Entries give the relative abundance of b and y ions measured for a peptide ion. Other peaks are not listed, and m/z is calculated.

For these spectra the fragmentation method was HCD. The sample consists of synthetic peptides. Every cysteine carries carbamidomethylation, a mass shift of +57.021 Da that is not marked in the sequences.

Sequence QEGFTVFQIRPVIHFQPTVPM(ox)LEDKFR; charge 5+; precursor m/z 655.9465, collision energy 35
175.119	211	y(1)
225.645	65	y(3)++
258.108	154	b(2)
283.158	55	y(4)++
315.130	52	b(3)
322.187	117	y(2)
347.680	17	y(5)++
404.222	92	y(6)++
450.282	332	y(3)
477.739	42	y(7)++
526.266	999	y(8)++
551.635	24	b(14)+++
565.309	450	y(4)
575.800	82	y(9)++
587.631	44	y(14)+++
600.658	57	b(15)+++
626.324	39	y(10)++
643.344	137	b(16)+++
652.343	195	b(11)++
658.349	30	y(16)+++
674.850	366	y(11)++
694.352	491	y(5)
738.879	30	y(12)++
780.428	32	y(19)+++
807.436	469	y(6)
812.414	43	y(13)++
872.137	42	y(21)+++
1051.524	312	y(8)
1348.693	62	y(11)

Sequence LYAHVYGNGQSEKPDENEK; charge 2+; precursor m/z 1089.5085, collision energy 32
390.198	211	y(3)
485.251	706	b(4)
519.241	276	y(4)
584.319	907	b(5)
731.321	999	y(6)
747.382	224	b(6)
859.416	316	y(7)
915.916	367	y(16)++
1431.635	518	y(13)
1447.696	204	b(13)
1594.698	574	y(14)
1693.766	206	y(15)

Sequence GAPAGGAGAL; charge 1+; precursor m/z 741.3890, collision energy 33
129.066	35	b(2)
132.102	60	y(1)
203.139	65	y(2)
226.119	444	b(3)
260.160	121	y(3)
297.156	127	b(4)
331.198	51	y(4)
354.177	572	b(5)
388.219	52	y(5)
411.199	438	b(6)
445.241	128	y(6)
482.236	616	b(7)
516.278	64	y(7)
539.257	181	b(8)
610.294	101	b(9)
613.330	999	y(8)

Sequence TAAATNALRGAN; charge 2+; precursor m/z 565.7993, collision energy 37
133.061	162	y(1)
173.092	999	b(2)
244.129	631	b(3)
261.119	15	y(3)
315.166	74	b(4)
408.720	9	y(8)++
416.214	8	b(5)
417.220	133	y(4)
464.254	4	b(10)++
499.773	5	b(11)++
530.305	207	y(5)
601.342	233	y(6)
714.378	3	b(8)
715.385	330	y(7)
816.432	433	y(8)
887.469	311	y(9)
927.501	9	b(10)
958.506	342	y(10)
998.538	14	b(11)
1029.544	24	y(11)